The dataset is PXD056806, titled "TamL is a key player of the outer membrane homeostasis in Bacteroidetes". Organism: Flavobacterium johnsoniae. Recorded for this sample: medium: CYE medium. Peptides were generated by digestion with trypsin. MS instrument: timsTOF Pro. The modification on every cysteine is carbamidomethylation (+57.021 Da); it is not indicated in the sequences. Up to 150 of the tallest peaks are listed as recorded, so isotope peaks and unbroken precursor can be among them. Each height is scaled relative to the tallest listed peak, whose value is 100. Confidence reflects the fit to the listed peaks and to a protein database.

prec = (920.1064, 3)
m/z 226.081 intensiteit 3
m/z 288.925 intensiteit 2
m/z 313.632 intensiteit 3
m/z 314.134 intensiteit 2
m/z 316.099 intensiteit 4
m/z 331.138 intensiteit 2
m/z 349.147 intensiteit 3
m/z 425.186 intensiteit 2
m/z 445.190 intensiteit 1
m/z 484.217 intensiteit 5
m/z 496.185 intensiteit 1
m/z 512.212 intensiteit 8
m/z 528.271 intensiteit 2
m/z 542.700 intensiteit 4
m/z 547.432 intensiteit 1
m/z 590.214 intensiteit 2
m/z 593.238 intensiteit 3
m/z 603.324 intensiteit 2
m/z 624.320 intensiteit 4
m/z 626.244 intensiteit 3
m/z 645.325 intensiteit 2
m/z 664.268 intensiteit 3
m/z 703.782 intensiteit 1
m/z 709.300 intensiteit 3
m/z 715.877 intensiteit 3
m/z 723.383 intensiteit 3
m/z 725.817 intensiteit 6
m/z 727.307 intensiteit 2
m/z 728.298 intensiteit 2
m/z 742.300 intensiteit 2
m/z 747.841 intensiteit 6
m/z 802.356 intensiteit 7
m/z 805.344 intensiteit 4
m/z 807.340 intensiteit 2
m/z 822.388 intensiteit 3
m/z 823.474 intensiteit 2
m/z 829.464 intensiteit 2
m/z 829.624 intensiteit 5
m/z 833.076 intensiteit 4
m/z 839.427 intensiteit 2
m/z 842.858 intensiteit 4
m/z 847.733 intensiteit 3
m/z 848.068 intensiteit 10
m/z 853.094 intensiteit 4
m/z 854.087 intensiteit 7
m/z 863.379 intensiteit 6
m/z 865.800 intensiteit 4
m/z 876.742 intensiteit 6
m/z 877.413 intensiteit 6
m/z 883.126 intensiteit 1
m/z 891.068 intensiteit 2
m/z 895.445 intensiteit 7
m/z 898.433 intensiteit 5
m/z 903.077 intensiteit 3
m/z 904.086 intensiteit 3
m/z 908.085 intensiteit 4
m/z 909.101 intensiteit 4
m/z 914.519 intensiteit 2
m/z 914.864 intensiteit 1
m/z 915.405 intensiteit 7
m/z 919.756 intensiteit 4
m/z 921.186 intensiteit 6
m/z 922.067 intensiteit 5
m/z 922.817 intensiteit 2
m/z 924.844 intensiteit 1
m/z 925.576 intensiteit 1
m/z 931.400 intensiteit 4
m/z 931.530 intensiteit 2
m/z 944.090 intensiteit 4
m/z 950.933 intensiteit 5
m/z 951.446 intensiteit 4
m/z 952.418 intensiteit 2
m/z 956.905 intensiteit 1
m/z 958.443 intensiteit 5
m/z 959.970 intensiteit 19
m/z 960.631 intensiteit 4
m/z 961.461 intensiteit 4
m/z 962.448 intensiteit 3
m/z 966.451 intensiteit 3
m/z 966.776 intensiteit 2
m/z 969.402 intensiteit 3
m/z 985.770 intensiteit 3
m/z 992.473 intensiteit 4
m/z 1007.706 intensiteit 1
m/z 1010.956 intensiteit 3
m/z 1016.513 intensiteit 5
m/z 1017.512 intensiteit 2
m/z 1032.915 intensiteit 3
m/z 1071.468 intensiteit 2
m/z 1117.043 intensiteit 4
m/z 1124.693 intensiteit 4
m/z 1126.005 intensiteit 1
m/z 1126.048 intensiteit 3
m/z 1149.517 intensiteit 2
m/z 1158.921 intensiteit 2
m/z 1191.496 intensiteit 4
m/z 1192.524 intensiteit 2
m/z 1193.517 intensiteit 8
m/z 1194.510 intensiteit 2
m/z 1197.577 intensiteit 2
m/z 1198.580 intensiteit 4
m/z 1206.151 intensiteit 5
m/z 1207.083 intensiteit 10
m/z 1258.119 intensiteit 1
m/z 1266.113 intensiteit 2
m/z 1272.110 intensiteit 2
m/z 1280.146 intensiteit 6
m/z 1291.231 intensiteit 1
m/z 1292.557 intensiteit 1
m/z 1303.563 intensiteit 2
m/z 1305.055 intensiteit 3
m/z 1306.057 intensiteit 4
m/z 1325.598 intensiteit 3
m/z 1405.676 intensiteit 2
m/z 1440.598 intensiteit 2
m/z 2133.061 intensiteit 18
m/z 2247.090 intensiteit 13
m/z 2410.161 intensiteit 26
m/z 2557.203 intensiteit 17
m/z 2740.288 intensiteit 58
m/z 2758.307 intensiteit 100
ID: NSFYNTLENTEHSYQTVQGDLGIK - fairly high, 90%
Error: +3.3 ppm
Explained intensity: 40%
Cleavages seen: 10 of 23
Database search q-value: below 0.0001
Organism: Flavobacterium johnsoniae
Assigned peaks: 2758.31 precursor, 2410.16 y21, 959.97 y17^2, 2133.06 y19, 2557.20 y22, 2247.09 y20, 512.21 b4, 895.45 y16^2, 725.82 b12^2, 484.22 a4, 1016.51 y18^2, 723.38 y13^2, 626.24 b5, 822.39 b7-H2O, 709.30 b6-H2O, 349.15 b3, 829.46 y8, 331.14 b3-H2O, 952.42 b8-NH3, 425.19 int FYN, 727.31 b6, 956.91 b16-NH3^2